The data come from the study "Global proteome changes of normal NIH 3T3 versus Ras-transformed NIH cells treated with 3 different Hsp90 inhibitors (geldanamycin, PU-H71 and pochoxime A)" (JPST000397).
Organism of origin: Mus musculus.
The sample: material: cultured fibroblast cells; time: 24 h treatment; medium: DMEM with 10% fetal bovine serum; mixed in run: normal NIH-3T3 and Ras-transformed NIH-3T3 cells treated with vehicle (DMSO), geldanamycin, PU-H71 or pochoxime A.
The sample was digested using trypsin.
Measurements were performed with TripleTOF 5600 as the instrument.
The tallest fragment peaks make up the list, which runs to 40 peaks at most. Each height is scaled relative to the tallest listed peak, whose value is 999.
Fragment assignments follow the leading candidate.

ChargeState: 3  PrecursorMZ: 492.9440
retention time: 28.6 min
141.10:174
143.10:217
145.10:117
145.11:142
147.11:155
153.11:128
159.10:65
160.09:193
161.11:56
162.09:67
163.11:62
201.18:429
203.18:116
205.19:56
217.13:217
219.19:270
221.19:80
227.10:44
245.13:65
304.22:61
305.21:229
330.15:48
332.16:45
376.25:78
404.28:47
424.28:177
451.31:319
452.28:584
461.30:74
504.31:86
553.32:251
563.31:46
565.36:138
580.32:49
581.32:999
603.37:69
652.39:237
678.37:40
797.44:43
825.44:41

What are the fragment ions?
y1 451.31
y2 565.36
y3 652.39
b1 452.28
b2 581.32
b3 678.37
b4 825.44
b2-H2O 563.31
a1 424.28
a2 553.32
a4 797.44
PFS internal 332.16
intact tag 305.21

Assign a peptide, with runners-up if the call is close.
[iTRAQ8plex]-FEPFSNK[iTRAQ8plex] - very strong

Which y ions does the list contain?
y1, y2 and y3.